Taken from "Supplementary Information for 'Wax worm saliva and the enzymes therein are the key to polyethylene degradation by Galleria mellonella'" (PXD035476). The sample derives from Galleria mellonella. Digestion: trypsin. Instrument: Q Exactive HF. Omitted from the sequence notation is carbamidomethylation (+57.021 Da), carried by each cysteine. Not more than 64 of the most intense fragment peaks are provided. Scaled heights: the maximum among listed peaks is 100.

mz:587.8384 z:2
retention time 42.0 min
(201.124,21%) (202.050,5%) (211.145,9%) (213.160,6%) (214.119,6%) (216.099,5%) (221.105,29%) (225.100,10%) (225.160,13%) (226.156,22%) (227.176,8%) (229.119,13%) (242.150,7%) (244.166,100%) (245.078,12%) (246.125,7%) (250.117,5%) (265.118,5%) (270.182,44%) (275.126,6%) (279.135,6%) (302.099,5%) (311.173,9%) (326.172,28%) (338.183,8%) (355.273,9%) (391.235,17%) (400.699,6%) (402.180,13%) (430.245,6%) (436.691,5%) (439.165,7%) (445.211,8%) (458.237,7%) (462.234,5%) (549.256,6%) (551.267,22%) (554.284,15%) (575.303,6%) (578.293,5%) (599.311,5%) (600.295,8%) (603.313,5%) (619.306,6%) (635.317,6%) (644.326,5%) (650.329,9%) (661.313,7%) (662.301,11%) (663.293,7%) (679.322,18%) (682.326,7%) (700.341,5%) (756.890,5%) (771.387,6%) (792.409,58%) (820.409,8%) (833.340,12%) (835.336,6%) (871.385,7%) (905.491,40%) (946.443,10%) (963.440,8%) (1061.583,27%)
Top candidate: IGVILQCFPK (confidence 99%)
Mods: only the fixed ones; Molecular formula: C55H91N13O13S; Calculated mass: 1173.6580 Da; Mass error: +3.6 ppm; Intensity explained: 48%; Protein: Inducible metalloproteinase inhibitor protein (LOC113511802, A0ABM3MPY4); Residues: 497-506; Species: Galleria mellonella; Order not shown by the fragments: G2-V3, P9-K10
Fragment matches:
mz,ion
213.160,internal VI
226.156,y2-H2O
227.176,internal IL
242.150,internal LQ
244.166,y2
270.182,b3
391.235,y3
402.180,internal LQC
551.267,y4
662.301,y5-NH3
679.322,y5
792.409,y6
905.491,y7
1061.583,y9